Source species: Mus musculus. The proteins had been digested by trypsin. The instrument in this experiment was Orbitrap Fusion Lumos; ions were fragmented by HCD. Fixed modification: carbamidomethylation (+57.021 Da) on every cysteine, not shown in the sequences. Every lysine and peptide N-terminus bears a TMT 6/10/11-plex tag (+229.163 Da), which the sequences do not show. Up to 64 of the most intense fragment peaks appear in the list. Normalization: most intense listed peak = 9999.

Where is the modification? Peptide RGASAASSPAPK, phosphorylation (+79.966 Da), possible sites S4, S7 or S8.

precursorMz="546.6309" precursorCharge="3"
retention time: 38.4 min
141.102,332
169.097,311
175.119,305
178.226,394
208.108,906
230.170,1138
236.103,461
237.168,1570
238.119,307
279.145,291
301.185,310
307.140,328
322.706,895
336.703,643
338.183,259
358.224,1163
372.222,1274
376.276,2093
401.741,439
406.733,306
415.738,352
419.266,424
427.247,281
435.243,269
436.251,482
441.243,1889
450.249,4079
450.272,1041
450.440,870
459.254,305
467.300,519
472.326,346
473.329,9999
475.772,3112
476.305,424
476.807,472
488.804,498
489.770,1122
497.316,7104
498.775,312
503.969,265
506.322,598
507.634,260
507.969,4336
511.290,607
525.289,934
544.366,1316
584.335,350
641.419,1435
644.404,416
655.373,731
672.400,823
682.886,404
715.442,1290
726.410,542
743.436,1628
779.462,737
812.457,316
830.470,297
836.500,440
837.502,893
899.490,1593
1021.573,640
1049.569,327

The modified site is S8, giving RGASAASS(ph)PAPK. The observation of b7++ at 415.738 and b7 at 830.470 is consistent with S8 and inconsistent with S7. Putting the modification on S8 matches b6++ at 372.222, b5 at 672.400 and b6 at 743.436; putting it on S4 does not.

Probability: 98%
Peak annotations:
m/z 141.102: internal PA-CO
m/z 169.097: internal PA
m/z 230.170: cleaved tag
m/z 237.168: y2++
m/z 301.185: b4++
m/z 336.703: b5++
m/z 372.222: b6++
m/z 376.276: y1
m/z 406.733: b7-H2O++
m/z 415.738: b7++
m/z 450.249: b8-H3PO4++
m/z 473.329: y2
m/z 498.775: b9-H3PO4++
m/z 544.366: y3
m/z 584.335: b4-NH3
m/z 641.419: y4
m/z 644.404: a5
m/z 655.373: b5-NH3
m/z 672.400: b5
m/z 715.442: a6
m/z 726.410: b6-NH3
m/z 743.436: b6
m/z 812.457: b7-H2O
m/z 830.470: b7
m/z 899.490: b8-H3PO4